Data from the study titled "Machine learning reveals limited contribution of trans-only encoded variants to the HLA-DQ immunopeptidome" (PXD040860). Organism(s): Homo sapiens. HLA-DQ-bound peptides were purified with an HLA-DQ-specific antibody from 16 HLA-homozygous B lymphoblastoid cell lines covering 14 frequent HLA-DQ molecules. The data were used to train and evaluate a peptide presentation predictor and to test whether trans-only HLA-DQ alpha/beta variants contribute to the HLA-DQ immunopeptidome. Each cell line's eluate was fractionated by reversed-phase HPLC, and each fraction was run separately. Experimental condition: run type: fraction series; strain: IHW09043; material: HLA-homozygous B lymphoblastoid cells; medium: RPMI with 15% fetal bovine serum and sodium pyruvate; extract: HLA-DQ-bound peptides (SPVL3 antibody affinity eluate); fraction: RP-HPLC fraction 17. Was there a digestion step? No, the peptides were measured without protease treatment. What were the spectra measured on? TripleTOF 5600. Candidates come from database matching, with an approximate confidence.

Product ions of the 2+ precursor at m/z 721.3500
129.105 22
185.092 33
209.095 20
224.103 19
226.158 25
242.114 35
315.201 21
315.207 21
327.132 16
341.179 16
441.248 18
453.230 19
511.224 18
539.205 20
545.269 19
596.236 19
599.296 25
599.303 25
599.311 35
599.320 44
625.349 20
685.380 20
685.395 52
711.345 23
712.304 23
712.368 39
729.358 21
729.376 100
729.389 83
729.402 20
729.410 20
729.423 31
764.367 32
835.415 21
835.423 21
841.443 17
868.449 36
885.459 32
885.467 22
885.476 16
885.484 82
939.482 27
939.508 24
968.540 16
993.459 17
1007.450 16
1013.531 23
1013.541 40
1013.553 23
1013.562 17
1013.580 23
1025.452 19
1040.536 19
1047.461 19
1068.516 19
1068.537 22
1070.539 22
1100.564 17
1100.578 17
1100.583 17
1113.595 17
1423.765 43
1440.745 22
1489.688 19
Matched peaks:
539.21: b6-H2O+
596.24: b7-H2O+
599.31: y12++
729.39: y6+
868.45: y8-NH3+
885.48: y8+
939.48: y9-NH3+
1013.54: y10+
1100.56: y11+
First choice: EDPSGAGVPRTLEN (very likely, 90%)
Precursor neutral mass: 1440.685 Da